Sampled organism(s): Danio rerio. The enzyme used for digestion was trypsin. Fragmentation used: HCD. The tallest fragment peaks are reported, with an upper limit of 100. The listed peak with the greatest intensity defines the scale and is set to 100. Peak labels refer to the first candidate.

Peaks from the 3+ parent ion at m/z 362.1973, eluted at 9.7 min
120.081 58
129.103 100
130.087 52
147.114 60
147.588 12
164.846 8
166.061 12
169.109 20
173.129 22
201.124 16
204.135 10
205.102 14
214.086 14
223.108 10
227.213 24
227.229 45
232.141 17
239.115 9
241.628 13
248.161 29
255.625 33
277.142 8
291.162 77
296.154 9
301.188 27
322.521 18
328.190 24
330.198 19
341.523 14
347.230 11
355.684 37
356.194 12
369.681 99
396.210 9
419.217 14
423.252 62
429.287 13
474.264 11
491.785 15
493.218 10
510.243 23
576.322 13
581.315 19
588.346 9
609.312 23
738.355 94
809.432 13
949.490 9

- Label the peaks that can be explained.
  147.114 y1+ +K; 248.161 y2+ +T; 347.230 y3+ +V; 396.210 y7++; 474.264 y8++ +R; 147.588 b2++ +HR; 205.102 b3++ +D; 510.243 b4+ +T; 255.625 b4++; 609.312 b5+ +V; 738.355 b6+ +E; 369.681 b6++; 419.217 b7++ +V; 129.103 y1-H2O+; 130.087 y1-NH3+; 277.142 b2-NH3+; 493.218 b4-NH3+; 296.154 b5-H2O++; 581.315 a5+; 356.194 precursor-H2O+++; 173.129 int(TV-CO); 201.124 int(TV); 328.190 int(VEV)

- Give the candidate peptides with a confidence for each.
  HRDTVEVTK, 0.99

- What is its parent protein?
  Mpv17-like protein 2 (mpv17l2, Q6DGV7), residues 185 to 193.

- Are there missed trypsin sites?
  The number of missed sites is 1: after R2.

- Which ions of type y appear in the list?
  y1, y2, y3, y7 and y8.

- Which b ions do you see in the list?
  b2, b3, b4, b5, b6 and b7.